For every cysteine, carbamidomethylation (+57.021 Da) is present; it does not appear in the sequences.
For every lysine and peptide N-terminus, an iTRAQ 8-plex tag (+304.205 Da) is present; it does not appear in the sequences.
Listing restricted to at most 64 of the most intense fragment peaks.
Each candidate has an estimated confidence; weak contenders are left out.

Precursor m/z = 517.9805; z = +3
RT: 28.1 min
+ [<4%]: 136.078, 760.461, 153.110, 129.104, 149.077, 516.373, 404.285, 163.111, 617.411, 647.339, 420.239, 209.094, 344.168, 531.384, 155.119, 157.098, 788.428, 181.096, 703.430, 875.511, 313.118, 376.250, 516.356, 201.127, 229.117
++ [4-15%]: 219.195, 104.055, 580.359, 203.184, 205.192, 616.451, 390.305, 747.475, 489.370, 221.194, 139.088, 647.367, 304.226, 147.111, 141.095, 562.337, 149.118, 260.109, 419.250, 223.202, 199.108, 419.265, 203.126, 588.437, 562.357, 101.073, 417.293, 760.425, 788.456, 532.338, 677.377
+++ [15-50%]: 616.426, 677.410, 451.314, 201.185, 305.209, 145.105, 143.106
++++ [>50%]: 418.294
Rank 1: LVVMQPEK, 0.98
Monoisotopic mass: 1550.9316 Da | Mass error: -7.7 ppm | Matched intensity: 53% | Taxon: Felis catus | Measured neutral mass: 1550.920 Da
Annotated peaks: 104.055: M immonium; 305.209: cleaved tag; 390.305: a1; 418.294: b1; 451.314: y1; 489.370: a2; 562.357: y2-H2O; 580.359: y2; 588.437: a3; 616.426: b3; 677.410: y3; 747.475: b4; 788.456: y4-NH3; 875.511: b5

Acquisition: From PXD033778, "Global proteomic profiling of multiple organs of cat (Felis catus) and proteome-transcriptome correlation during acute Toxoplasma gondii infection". The sample was obtained from Felis catus. Recorded for this sample: time: 7 days post-infection. For digestion, trypsin was used. The experiment used TripleTOF 5600 as its mass spectrometer.